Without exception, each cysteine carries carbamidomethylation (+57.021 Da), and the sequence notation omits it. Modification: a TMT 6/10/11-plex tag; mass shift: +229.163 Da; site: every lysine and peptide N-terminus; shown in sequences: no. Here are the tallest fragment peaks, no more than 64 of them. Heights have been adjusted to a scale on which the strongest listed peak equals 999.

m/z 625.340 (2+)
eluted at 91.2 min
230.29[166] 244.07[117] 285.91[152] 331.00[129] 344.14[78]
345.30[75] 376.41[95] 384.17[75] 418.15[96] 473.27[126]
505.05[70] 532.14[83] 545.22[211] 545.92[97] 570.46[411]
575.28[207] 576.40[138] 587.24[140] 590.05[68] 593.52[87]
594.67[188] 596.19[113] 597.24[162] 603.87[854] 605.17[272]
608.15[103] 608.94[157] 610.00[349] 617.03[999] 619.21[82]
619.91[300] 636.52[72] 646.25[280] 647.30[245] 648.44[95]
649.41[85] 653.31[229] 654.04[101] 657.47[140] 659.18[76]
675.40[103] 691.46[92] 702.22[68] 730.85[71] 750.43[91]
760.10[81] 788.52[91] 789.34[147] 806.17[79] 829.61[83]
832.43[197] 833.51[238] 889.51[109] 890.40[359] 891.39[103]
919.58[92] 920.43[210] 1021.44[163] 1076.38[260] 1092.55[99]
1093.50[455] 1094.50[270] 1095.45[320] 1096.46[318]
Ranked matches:
- TMLAWGWR, confident
Molecular formula: C56[13C]4H89N14[15N]O12S; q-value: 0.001; Residues whose order the peaks leave open: W7-R8
Fragment assignments: y3 = 418.15, y5 = 675.40, y6 = 788.52, y7 = 919.58, b1 = 331.00, b3 = 575.28, b4 = 646.25, b5 = 832.43, b6 = 889.51, y2-NH3 = 344.14, y4-NH3 = 587.24

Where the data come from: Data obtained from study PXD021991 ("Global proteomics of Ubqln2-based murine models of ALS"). The study's record names Homo sapiens and Mus musculus. Sample conditions: material: hippocampus; tmt channels: Ubqln2 knockout and wild type littermates mixed; method: TMT10-plex SPS-MS3, Orbitrap Fusion; fraction: 1. Enzyme: trypsin. Tandem mass spectra were obtained by CID. Low-resolution MS/MS; allow 0.5 m/z on fragment masses.